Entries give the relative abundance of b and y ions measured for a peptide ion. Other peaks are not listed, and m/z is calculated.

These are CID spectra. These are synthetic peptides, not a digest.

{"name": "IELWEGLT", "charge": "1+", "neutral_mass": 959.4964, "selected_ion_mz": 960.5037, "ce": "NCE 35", "mass": [356.22, 419.21, 542.30, 605.29, 671.34, 718.38, 728.36, 841.45, 847.42], "relInt": [4, 1, 7, 5, 18, 7, 37, 100, 3], "ann": ["b3", "y4", "b4", "y5", "b5", "y6", "b6", "b7", "y7"]}

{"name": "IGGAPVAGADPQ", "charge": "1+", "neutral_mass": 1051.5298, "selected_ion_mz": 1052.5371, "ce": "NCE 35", "mass": [396.22, 495.29, 558.25, 566.33, 623.35, 694.39, 754.37, 809.42, 825.41, 882.43, 906.47], "relInt": [2, 4, 12, 7, 3, 12, 24, 100, 1, 3, 2], "ann": ["b5", "b6", "y6", "b7", "b8", "b9", "y8", "b10", "y9", "y10", "b11"]}

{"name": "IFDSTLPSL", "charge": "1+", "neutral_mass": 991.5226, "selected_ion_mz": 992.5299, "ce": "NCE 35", "mass": [316.19, 376.19, 429.27, 463.22, 530.32, 564.27, 677.35, 732.38, 774.40, 861.44, 879.45], "relInt": [4, 6, 7, 2, 12, 16, 100, 2, 2, 11, 2], "ann": ["y3", "b3", "y4", "b4", "y5", "b5", "b6", "y7", "b7", "b8", "y8"]}

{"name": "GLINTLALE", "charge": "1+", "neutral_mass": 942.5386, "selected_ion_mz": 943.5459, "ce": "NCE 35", "mass": [398.24, 499.29, 546.31, 612.37, 660.36, 683.41, 773.44, 796.49, 886.52], "relInt": [2, 8, 3, 20, 3, 54, 3, 100, 3], "ann": ["b4", "b5", "y5", "b6", "y6", "b7", "y7", "b8", "y8"]}